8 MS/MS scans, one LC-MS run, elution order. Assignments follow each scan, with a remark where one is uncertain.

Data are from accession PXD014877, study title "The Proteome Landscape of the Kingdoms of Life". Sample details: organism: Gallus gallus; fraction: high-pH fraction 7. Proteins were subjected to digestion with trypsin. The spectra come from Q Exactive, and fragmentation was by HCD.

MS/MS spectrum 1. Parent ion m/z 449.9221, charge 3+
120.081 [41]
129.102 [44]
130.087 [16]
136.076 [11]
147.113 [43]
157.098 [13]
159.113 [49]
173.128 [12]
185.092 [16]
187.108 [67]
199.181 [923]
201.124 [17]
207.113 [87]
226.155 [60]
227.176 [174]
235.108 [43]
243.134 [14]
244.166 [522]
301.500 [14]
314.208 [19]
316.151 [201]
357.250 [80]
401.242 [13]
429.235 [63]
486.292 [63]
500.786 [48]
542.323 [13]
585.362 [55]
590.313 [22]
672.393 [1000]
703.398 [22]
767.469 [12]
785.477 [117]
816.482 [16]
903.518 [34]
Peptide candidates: {"SFIPSLIEK[+57.0215]EK": "less likely, 30%", "SFIPSLIEKE[+57.0215]K": "less likely, 5%", "anything else": "more likely than not, 65%"}
Too few site-determining ions to place the modification firmly.
Fragment ions (best match):
120.081 [41] "immonium F"
129.102 [44] "y1-H2O"
130.087 [16] "y1-NH3"
136.076 [11] "?"
147.113 [43] "y1"
157.098 [13] "?"
159.113 [49] "?"
173.128 [12] "?"
185.092 [16] "?"
187.108 [67] "?"
199.181 [923] "?"
201.124 [17] "?"
207.113 [87] "a2"
226.155 [60] "?"
227.176 [174] "?"
235.108 [43] "b2"
243.134 [14] "?"
244.166 [522] "?"
301.500 [14] "?"
314.208 [19] "?"
316.151 [201] "?"
357.250 [80] "?"
401.242 [13] "?"
429.235 [63] "?"
486.292 [63] "?"
500.786 [48] "y8^2"
542.323 [13] "?"
585.362 [55] "?"
590.313 [22] "y4"
672.393 [1000] "?"
703.398 [22] "y5"
767.469 [12] "?"
785.477 [117] "?"
816.482 [16] "y6"
903.518 [34] "y7"

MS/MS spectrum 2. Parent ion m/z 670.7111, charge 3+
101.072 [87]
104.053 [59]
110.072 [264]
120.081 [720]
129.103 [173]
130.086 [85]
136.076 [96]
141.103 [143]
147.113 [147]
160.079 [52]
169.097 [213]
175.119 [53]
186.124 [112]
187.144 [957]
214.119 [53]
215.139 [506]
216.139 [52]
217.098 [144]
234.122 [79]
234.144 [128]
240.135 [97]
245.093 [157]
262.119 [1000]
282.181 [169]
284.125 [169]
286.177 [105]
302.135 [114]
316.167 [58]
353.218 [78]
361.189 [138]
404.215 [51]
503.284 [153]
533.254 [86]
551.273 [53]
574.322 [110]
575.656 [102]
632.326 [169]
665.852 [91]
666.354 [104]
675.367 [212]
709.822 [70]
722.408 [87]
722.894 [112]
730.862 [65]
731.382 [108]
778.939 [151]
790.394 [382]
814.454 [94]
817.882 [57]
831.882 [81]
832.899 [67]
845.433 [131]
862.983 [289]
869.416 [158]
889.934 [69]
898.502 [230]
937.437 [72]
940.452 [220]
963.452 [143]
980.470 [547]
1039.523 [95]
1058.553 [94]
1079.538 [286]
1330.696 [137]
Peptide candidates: {"TIAPALISK[+57.0215]NVNVVEQEK": "more likely than not, 75%", "anything else": "less likely, 25%"}
Fragment ions:
101.072 [87] "immonium Q"
104.053 [59] "?"
110.072 [264] "?"
120.081 [720] "?"
129.103 [173] "y1-H2O"
130.086 [85] "y1-NH3"
136.076 [96] "?"
141.103 [143] "?"
147.113 [147] "y1"
160.079 [52] "?"
169.097 [213] "?"
175.119 [53] "?"
186.124 [112] "?"
187.144 [957] "a2"
214.119 [53] "?"
215.139 [506] "b2"
216.139 [52] "?"
217.098 [144] "?"
234.122 [79] "?"
234.144 [128] "?"
240.135 [97] "internal-APA"
245.093 [157] "?"
262.119 [1000] "?"
282.181 [169] "internal-IAP"
284.125 [169] "?"
286.177 [105] "b3"
302.135 [114] "?"
316.167 [58] "?"
353.218 [78] "internal-IAPA"
361.189 [138] "?"
404.215 [51] "y3"
503.284 [153] "?"
533.254 [86] "y4"
551.273 [53] "?"
574.322 [110] "?"
575.656 [102] "y15^3"
632.326 [169] "y5"
665.852 [91] "y11^2"
666.354 [104] "y11^2+i"
675.367 [212] "?"
709.822 [70] "?"
722.408 [87] "?"
722.894 [112] "?"
730.862 [65] "?"
731.382 [108] "?"
778.939 [151] "y13^2"
790.394 [382] "?"
814.454 [94] "y14^2"
817.882 [57] "?"
831.882 [81] "?"
832.899 [67] "?"
845.433 [131] "y7"
862.983 [289] "y15^2"
869.416 [158] "?"
889.934 [69] "?"
898.502 [230] "y16^2"
937.437 [72] "?"
940.452 [220] "?"
963.452 [143] "?"
980.470 [547] "?"
1039.523 [95] "?"
1058.553 [94] "y9"
1079.538 [286] "?"
1330.696 [137] "y11"

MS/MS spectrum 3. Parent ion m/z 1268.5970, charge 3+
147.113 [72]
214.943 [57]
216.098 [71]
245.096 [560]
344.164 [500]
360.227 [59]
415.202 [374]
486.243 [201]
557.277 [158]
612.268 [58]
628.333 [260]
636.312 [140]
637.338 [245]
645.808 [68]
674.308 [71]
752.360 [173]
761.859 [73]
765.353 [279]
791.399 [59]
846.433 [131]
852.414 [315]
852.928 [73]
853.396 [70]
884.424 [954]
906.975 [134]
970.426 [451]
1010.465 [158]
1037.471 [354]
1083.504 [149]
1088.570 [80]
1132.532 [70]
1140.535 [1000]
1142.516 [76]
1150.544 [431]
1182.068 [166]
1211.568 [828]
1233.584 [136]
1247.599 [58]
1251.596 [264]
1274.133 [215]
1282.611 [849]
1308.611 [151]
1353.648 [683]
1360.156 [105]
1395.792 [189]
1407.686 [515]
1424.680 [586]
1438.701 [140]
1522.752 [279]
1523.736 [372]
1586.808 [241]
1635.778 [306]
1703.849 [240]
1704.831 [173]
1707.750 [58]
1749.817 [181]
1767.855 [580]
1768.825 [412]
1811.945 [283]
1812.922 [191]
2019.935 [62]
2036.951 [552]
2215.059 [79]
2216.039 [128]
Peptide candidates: {"VQAEHAESGQLTGVDLNTGEPM[+15.9949]VAAAAGIW[+31.9898]DNYNVK": "highly likely, 90%"}
Backbone bonds with an ion: 23 of 35
Fragment ions:
147.113 [72] "y1"
214.943 [57] "?"
216.098 [71] "internal-NT"
245.096 [560] "internal-PM[+15.9949]"
344.164 [500] "internal-PM[+15.9949]V"
360.227 [59] "y3"
415.202 [374] "internal-PM[+15.9949]VA"
486.243 [201] "?"
557.277 [158] "internal-PM[+15.9949]VAAA"
612.268 [58] "?"
628.333 [260] "?"
636.312 [140] "b6"
637.338 [245] "y5"
645.808 [68] "b13-H2O^2"
674.308 [71] "?"
752.360 [173] "y6"
761.859 [73] "b15^2"
765.353 [279] "b7"
791.399 [59] "?"
846.433 [131] "?"
852.414 [315] "?"
852.928 [73] "?"
853.396 [70] "?"
884.424 [954] "y16^2"
906.975 [134] "?"
970.426 [451] "y7"
1010.465 [158] "b20-NH3^2"
1037.471 [354] "b10"
1083.504 [149] "y8"
1088.570 [80] "?"
1132.532 [70] "b11-H2O"
1140.535 [1000] "y9"
1142.516 [76] "?"
1150.544 [431] "b11"
1182.068 [166] "b23-NH3^2"
1211.568 [828] "y10"
1233.584 [136] "b12-H2O"
1247.599 [58] "?"
1251.596 [264] "b12"
1274.133 [215] "?"
1282.611 [849] "y11"
1308.611 [151] "b13"
1353.648 [683] "y12"
1360.156 [105] "?"
1395.792 [189] "?"
1407.686 [515] "b14"
1424.680 [586] "y13"
1438.701 [140] "?"
1522.752 [279] "?"
1523.736 [372] "y14"
1586.808 [241] "?"
1635.778 [306] "b16"
1703.849 [240] "y16-CH4SO"
1704.831 [173] "?"
1707.750 [58] "?"
1749.817 [181] "b17"
1767.855 [580] "y16"
1768.825 [412] "?"
1811.945 [283] "?"
1812.922 [191] "?"
2019.935 [62] "b20-NH3"
2036.951 [552] "b20"
2215.059 [79] "?"
2216.039 [128] "?"

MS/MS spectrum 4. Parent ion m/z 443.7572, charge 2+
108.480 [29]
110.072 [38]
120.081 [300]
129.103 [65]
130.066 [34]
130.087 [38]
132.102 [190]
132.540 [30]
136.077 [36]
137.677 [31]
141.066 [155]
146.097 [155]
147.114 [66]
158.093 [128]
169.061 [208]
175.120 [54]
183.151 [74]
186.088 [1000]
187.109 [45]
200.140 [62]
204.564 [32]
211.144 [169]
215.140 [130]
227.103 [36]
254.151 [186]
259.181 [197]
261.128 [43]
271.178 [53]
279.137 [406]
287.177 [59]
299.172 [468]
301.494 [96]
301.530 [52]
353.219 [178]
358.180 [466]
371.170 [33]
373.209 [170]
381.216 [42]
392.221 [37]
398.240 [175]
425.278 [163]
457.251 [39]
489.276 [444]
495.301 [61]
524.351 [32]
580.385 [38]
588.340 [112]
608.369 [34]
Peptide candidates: {"ANIVPLM[+15.9949]L": "almost certain, 99%"}
Backbone bonds with an ion: 6 of 7 | Protein: Exportin-2 (CSE1L, A0A8V0ZVB3) | Residues: 111-118 | Taxon: Gallus gallus | Specificity: one end was not made by the enzyme
Fragment ions:
108.480 [29] "?"
110.072 [38] "?"
120.081 [300] "?"
129.103 [65] "?"
130.066 [34] "?"
130.087 [38] "?"
132.102 [190] "y1"
132.540 [30] "?"
136.077 [36] "?"
137.677 [31] "?"
141.066 [155] "?"
146.097 [155] "?"
147.114 [66] "?"
158.093 [128] "a2"
169.061 [208] "b2-NH3"
175.120 [54] "?"
183.151 [74] "internal-PL-CO"
186.088 [1000] "b2"
187.109 [45] "?"
200.140 [62] "?"
204.564 [32] "?"
211.144 [169] "internal-PL"
215.140 [130] "y2-CH4SO"
227.103 [36] "?"
254.151 [186] "?"
259.181 [197] "?"
261.128 [43] "y2-H2O"
271.178 [53] "a3"
279.137 [406] "y2"
287.177 [59] "?"
299.172 [468] "b3"
301.494 [96] "?"
301.530 [52] "?"
353.219 [178] "?"
358.180 [466] "internal-PLM[+15.9949]"
371.170 [33] "?"
373.209 [170] "?"
381.216 [42] "b4-NH3"
392.221 [37] "y3"
398.240 [175] "b4"
425.278 [163] "y4-CH4SO"
457.251 [39] "internal-VPLM[+15.9949]"
489.276 [444] "y4"
495.301 [61] "b5"
524.351 [32] "?"
580.385 [38] "a6"
588.340 [112] "y5"
608.369 [34] "b6"

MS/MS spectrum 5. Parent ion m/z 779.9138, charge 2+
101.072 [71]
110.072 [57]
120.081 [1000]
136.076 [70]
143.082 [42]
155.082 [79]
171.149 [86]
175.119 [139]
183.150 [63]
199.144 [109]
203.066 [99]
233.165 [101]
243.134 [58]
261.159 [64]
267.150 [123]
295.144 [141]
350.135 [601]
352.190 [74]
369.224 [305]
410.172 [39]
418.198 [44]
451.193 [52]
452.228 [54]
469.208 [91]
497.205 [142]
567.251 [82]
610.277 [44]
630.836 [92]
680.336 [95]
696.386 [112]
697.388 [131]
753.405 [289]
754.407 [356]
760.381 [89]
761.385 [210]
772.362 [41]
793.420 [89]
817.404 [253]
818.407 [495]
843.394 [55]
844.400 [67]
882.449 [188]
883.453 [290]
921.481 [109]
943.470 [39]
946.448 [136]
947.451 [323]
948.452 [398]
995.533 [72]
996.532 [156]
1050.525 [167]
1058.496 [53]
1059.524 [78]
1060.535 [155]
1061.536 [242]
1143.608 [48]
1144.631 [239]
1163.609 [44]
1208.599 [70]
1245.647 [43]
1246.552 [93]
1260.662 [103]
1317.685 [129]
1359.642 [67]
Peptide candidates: {"AAVGPIEQLLDYNR": "highly likely, 90%"}
Backbone bonds with an ion: 11 of 13 | Specificity: one end was not made by the enzyme
Fragment ions:
101.072 [71] "immonium Q"
110.072 [57] "?"
120.081 [1000] "?"
136.076 [70] "immonium Y"
143.082 [42] "b2"
155.082 [79] "?"
171.149 [86] "?"
175.119 [139] "y1"
183.150 [63] "?"
199.144 [109] "?"
203.066 [99] "?"
233.165 [101] "?"
243.134 [58] "?"
261.159 [64] "?"
267.150 [123] "?"
295.144 [141] "?"
350.135 [601] "?"
352.190 [74] "?"
369.224 [305] "?"
410.172 [39] "?"
418.198 [44] "?"
451.193 [52] "?"
452.228 [54] "y3"
469.208 [91] "?"
497.205 [142] "?"
567.251 [82] "y4"
610.277 [44] "?"
630.836 [92] "y10^2"
680.336 [95] "y5"
696.386 [112] "?"
697.388 [131] "?"
753.405 [289] "?"
754.407 [356] "?"
760.381 [89] "?"
761.385 [210] "?"
772.362 [41] "?"
793.420 [89] "y6"
817.404 [253] "?"
818.407 [495] "?"
843.394 [55] "?"
844.400 [67] "?"
882.449 [188] "?"
883.453 [290] "?"
921.481 [109] "y7"
943.470 [39] "?"
946.448 [136] "?"
947.451 [323] "?"
948.452 [398] "?"
995.533 [72] "?"
996.532 [156] "?"
1050.525 [167] "y8"
1058.496 [53] "?"
1059.524 [78] "?"
1060.535 [155] "?"
1061.536 [242] "?"
1143.608 [48] "?"
1144.631 [239] "?"
1163.609 [44] "y9"
1208.599 [70] "?"
1245.647 [43] "?"
1246.552 [93] "?"
1260.662 [103] "y10"
1317.685 [129] "y11"
1359.642 [67] "?"

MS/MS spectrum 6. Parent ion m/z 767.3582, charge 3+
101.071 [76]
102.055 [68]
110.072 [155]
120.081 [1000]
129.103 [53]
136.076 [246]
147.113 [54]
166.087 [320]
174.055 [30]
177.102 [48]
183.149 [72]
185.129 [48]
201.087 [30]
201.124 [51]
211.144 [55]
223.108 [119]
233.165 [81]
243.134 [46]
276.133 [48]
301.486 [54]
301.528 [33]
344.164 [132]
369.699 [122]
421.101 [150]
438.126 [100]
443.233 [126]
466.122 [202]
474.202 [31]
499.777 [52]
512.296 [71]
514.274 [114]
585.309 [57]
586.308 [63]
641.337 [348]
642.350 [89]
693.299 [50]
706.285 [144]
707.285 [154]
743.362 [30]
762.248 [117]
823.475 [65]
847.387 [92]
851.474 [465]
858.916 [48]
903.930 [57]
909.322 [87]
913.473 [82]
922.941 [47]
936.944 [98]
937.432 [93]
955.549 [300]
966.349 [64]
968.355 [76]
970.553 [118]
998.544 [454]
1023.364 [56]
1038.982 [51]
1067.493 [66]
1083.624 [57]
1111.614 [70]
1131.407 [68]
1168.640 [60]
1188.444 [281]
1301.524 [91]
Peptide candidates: {"RGVQAEPLFIGYC[+57.0215]DHEFGGF at M+1": "almost certain, 99%"}
Backbone bonds with an ion: 12 of 19
Fragment ions:
101.071 [76] "immonium Q"
102.055 [68] "immonium E"
110.072 [155] "immonium H"
120.081 [1000] "immonium F"
129.103 [53] "?"
136.076 [246] "immonium Y"
147.113 [54] "?"
166.087 [320] "y1"
174.055 [30] "?"
177.102 [48] "?"
183.149 [72] "internal-PL-CO"
185.129 [48] "?"
201.087 [30] "internal-AE"
201.124 [51] "?"
211.144 [55] "internal-PL"
223.108 [119] "y2"
233.165 [81] "?"
243.134 [46] "?"
276.133 [48] "?"
301.486 [54] "?"
301.528 [33] "?"
344.164 [132] "?"
369.699 [122] "b7^2"
421.101 [150] "?"
438.126 [100] "?"
443.233 [126] "?"
466.122 [202] "?"
474.202 [31] "?"
499.777 [52] "b9^2"
512.296 [71] "b5"
514.274 [114] "?"
585.309 [57] "?"
586.308 [63] "?"
641.337 [348] "b6"
642.350 [89] "?"
693.299 [50] "y6"
706.285 [144] "?"
707.285 [154] "?"
743.362 [30] "?"
762.248 [117] "?"
823.475 [65] "a8"
847.387 [92] "?"
851.474 [465] "b8"
858.916 [48] "?"
903.930 [57] "?"
909.322 [87] "?"
913.473 [82] "?"
922.941 [47] "?"
936.944 [98] "b16^2"
937.432 [93] "?"
955.549 [300] "?"
966.349 [64] "?"
968.355 [76] "y8"
970.553 [118] "a9"
998.544 [454] "b9"
1023.364 [56] "?"
1038.982 [51] "b18^2"
1067.493 [66] "b19^2"
1083.624 [57] "?"
1111.614 [70] "b10"
1131.407 [68] "y9"
1168.640 [60] "b11"
1188.444 [281] "y10"
1301.524 [91] "y11"

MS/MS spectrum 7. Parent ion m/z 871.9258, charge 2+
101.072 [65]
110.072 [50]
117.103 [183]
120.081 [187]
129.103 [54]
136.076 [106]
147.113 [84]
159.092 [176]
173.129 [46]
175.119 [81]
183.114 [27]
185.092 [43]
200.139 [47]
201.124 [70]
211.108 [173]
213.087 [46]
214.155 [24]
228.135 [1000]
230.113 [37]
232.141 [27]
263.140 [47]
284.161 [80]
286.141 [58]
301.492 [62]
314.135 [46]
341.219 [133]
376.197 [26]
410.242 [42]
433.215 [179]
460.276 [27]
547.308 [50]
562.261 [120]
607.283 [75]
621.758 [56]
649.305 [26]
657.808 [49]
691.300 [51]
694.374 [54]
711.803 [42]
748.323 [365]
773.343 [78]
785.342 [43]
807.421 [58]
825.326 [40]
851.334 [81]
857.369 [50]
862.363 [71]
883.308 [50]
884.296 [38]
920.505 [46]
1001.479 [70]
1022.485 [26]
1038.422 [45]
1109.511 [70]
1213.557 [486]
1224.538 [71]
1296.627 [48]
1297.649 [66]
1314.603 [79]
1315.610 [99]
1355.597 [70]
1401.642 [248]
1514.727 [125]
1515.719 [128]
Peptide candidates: {"VQISTPDC[+57.0215]FFSALEK at M+1": "almost certain, 99%"}
Backbone bonds with an ion: 9 of 14
Fragment ions:
101.072 [65] "immonium Q"
110.072 [50] "?"
117.103 [183] "?"
120.081 [187] "immonium F"
129.103 [54] "y1-H2O"
136.076 [106] "?"
147.113 [84] "y1"
159.092 [176] "?"
173.129 [46] "internal-IS-CO"
175.119 [81] "?"
183.114 [27] "internal-IS-H2O"
185.092 [43] "internal-PD-CO"
200.139 [47] "a2"
201.124 [70] "internal-IS"
211.108 [173] "b2-NH3"
213.087 [46] "internal-PD"
214.155 [24] "?"
228.135 [1000] "b2"
230.113 [37] "?"
232.141 [27] "?"
263.140 [47] "?"
284.161 [80] "?"
286.141 [58] "internal-STP"
301.492 [62] "?"
314.135 [46] "internal-TPD"
341.219 [133] "b3"
376.197 [26] "?"
410.242 [42] "b4-H2O"
433.215 [179] "?"
460.276 [27] "y4"
547.308 [50] "y5"
562.261 [120] "?"
607.283 [75] "y10^2"
621.758 [56] "?"
649.305 [26] "?"
657.808 [49] "y11^2"
691.300 [51] "?"
694.374 [54] "y6"
711.803 [42] "?"
748.323 [365] "?"
773.343 [78] "?"
785.342 [43] "?"
807.421 [58] "?"
825.326 [40] "?"
851.334 [81] "?"
857.369 [50] "?"
862.363 [71] "?"
883.308 [50] "?"
884.296 [38] "?"
920.505 [46] "?"
1001.479 [70] "y8"
1022.485 [26] "?"
1038.422 [45] "?"
1109.511 [70] "?"
1213.557 [486] "y10"
1224.538 [71] "?"
1296.627 [48] "?"
1297.649 [66] "?"
1314.603 [79] "y11"
1315.610 [99] "y11+i"
1355.597 [70] "?"
1401.642 [248] "y12"
1514.727 [125] "y13"
1515.719 [128] "y13+i"

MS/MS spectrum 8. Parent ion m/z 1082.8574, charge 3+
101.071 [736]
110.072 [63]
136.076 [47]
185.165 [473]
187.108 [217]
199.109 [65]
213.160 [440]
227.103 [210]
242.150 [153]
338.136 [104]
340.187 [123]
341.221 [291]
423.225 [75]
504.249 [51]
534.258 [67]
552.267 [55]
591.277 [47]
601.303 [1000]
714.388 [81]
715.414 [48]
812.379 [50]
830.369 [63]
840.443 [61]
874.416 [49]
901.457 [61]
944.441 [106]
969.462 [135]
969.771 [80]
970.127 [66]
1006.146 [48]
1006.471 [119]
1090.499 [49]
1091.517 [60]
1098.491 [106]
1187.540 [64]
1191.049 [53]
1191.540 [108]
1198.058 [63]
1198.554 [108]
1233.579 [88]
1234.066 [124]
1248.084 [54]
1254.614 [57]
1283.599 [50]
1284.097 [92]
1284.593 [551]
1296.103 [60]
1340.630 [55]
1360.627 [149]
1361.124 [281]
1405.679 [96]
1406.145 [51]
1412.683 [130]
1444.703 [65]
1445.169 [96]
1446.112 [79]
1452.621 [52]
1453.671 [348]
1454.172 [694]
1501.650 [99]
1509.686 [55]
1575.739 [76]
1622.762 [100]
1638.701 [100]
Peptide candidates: {"VLQPELTATNIEWIHGC[+57.0215]PPPYHTFEEPA": "highly likely, 90%"}
Backbone bonds with an ion: 13 of 27 | Specificity: one end was not made by the enzyme
Fragment ions:
101.071 [736] "immonium Q"
110.072 [63] "immonium H"
136.076 [47] "immonium Y"
185.165 [473] "a2"
187.108 [217] "y2"
199.109 [65] "?"
213.160 [440] "b2"
227.103 [210] "?"
242.150 [153] "?"
338.136 [104] "?"
340.187 [123] "internal-PEL"
341.221 [291] "b3"
423.225 [75] "?"
504.249 [51] "?"
534.258 [67] "?"
552.267 [55] "?"
591.277 [47] "?"
601.303 [1000] "?"
714.388 [81] "?"
715.414 [48] "?"
812.379 [50] "?"
830.369 [63] "y7"
840.443 [61] "?"
874.416 [49] "?"
901.457 [61] "?"
944.441 [106] "?"
969.462 [135] "y25^3"
969.771 [80] "?"
970.127 [66] "?"
1006.146 [48] "?"
1006.471 [119] "?"
1090.499 [49] "y9"
1091.517 [60] "?"
1098.491 [106] "?"
1187.540 [64] "y10"
1191.049 [53] "?"
1191.540 [108] "?"
1198.058 [63] "y20^2"
1198.554 [108] "y20^2+i"
1233.579 [88] "y21^2"
1234.066 [124] "?"
1248.084 [54] "?"
1254.614 [57] "?"
1283.599 [50] "?"
1284.097 [92] "y22^2"
1284.593 [551] "y11"
1296.103 [60] "?"
1340.630 [55] "y23^2"
1360.627 [149] "?"
1361.124 [281] "?"
1405.679 [96] "?"
1406.145 [51] "?"
1412.683 [130] "?"
1444.703 [65] "?"
1445.169 [96] "y25-NH3^2"
1446.112 [79] "?"
1452.621 [52] "?"
1453.671 [348] "y25^2"
1454.172 [694] "y25^2+i"
1501.650 [99] "y13"
1509.686 [55] "?"
1575.739 [76] "?"
1622.762 [100] "?"
1638.701 [100] "y14"